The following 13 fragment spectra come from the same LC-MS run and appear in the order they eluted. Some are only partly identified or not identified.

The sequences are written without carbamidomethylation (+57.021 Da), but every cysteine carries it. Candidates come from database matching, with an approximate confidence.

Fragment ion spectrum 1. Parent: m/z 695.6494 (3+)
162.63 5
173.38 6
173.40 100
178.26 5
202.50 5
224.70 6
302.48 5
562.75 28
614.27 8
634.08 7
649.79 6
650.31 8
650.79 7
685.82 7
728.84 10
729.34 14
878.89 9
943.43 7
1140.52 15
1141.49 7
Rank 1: ISEGNQSAASPEEAAMHEAR (confidence 60%)
Identified fragments:
1140.52 y10
729.34 y14++ iso1
728.84 y14++
614.27 y11++
649.79 y12++

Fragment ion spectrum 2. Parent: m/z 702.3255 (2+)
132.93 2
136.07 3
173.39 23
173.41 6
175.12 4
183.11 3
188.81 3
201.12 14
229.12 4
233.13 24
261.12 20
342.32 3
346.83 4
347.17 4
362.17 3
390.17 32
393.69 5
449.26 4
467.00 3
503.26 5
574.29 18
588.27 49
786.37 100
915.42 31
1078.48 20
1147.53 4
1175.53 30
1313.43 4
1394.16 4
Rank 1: unassigned

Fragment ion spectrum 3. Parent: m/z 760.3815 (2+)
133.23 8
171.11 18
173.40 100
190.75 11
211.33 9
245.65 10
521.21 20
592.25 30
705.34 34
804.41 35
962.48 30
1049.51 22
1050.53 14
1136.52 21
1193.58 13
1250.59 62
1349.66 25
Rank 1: IGVMYGSPEVTPGGR (confidence 30%)
Identified fragments:
1250.59 y12
1349.66 y13
171.11 b2

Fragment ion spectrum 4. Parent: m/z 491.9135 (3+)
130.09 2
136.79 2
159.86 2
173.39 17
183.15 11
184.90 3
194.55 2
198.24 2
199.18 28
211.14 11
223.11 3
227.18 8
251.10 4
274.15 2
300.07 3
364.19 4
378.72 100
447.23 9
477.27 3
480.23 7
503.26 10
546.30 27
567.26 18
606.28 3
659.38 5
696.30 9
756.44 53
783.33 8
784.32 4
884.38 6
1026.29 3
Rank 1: unknown

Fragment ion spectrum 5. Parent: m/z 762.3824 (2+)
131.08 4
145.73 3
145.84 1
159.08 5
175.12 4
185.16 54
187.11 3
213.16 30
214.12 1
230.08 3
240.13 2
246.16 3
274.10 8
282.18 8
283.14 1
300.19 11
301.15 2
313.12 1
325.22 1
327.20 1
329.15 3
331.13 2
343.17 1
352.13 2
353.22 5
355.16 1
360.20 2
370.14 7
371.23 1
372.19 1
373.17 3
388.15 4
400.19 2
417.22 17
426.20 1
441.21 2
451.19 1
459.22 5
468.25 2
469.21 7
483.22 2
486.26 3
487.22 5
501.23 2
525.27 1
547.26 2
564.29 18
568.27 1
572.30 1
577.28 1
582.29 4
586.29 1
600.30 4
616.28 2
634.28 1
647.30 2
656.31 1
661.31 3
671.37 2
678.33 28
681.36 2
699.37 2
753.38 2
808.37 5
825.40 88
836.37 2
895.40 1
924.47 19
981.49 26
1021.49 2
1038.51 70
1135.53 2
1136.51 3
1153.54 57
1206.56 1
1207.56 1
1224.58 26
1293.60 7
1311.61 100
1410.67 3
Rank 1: unidentified

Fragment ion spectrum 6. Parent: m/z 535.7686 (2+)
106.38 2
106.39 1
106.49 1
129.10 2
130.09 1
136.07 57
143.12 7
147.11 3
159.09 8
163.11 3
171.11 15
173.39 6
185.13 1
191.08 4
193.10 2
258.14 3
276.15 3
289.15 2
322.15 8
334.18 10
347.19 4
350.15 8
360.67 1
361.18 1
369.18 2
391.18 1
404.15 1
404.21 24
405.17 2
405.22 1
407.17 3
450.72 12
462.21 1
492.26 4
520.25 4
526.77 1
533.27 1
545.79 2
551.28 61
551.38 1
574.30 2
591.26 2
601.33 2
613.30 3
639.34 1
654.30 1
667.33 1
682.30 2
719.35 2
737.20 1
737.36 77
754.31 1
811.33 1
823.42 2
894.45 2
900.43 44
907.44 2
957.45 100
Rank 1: no peptide assigned

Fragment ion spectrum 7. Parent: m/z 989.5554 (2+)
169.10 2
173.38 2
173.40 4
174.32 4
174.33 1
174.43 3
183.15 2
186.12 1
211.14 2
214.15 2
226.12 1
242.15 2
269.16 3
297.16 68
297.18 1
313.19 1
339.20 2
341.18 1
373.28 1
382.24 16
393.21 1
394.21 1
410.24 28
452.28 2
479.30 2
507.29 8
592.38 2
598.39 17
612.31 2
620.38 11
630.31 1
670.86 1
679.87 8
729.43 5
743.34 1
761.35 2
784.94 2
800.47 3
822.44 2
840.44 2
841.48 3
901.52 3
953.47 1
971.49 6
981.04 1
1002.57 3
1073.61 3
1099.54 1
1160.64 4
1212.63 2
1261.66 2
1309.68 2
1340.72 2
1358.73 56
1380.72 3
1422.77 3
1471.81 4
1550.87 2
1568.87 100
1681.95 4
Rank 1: none found

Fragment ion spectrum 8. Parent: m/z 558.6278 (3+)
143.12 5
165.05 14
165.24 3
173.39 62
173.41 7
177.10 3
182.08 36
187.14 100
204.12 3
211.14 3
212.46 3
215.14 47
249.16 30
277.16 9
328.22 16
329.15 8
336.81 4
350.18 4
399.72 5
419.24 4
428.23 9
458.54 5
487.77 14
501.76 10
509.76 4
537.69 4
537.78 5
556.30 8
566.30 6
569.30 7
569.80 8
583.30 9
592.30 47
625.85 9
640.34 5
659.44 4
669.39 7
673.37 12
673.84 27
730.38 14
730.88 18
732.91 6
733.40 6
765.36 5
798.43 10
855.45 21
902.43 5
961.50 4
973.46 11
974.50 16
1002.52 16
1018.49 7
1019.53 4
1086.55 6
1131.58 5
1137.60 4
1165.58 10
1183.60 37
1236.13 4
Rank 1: none found

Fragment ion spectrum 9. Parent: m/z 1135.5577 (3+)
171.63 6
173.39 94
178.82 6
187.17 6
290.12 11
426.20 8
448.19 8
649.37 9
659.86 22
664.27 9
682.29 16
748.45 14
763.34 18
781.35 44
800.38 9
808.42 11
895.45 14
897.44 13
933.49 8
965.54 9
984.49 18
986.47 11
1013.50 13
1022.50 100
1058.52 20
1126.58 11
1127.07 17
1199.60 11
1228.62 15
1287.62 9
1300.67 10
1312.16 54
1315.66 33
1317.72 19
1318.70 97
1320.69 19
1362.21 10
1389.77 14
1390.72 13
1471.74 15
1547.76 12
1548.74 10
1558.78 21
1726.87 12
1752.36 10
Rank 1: unassigned

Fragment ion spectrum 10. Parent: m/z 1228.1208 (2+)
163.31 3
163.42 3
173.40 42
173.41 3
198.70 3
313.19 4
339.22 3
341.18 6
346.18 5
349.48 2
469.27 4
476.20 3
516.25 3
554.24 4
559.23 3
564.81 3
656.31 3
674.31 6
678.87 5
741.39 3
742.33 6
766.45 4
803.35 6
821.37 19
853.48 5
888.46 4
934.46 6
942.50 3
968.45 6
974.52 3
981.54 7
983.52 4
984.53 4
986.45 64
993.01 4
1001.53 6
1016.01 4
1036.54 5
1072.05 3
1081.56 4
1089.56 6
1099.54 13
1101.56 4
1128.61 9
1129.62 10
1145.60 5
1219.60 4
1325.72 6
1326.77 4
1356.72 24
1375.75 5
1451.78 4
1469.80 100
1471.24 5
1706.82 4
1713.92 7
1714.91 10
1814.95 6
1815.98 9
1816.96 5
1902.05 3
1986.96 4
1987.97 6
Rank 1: not identified

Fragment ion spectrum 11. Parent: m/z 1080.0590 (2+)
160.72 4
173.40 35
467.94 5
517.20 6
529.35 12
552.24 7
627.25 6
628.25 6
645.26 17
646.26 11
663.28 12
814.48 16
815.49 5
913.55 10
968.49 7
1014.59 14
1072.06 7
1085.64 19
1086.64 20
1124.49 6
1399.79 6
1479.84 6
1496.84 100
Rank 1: not identified

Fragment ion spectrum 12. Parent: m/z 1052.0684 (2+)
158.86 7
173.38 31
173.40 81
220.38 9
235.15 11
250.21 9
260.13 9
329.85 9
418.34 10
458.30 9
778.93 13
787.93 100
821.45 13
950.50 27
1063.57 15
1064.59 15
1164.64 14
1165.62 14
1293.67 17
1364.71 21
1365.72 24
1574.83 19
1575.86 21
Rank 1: no reliable match

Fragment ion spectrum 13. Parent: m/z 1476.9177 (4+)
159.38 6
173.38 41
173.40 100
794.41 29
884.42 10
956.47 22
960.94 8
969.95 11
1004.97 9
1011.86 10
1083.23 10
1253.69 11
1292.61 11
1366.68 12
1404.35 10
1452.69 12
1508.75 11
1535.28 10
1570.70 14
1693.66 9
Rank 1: not identified

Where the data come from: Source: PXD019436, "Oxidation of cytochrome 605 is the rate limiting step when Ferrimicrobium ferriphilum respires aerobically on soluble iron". Organism of origin: Ferrimicrobium acidiphilum DSM 19497. Conditions of this sample: run type: fraction series; strain: DSM 19497; material: cells; fraction: basic reverse phase fraction 02. Protein cleavage by trypsin. The instrument was Orbitrap Fusion, and the fragmentation method was HCD.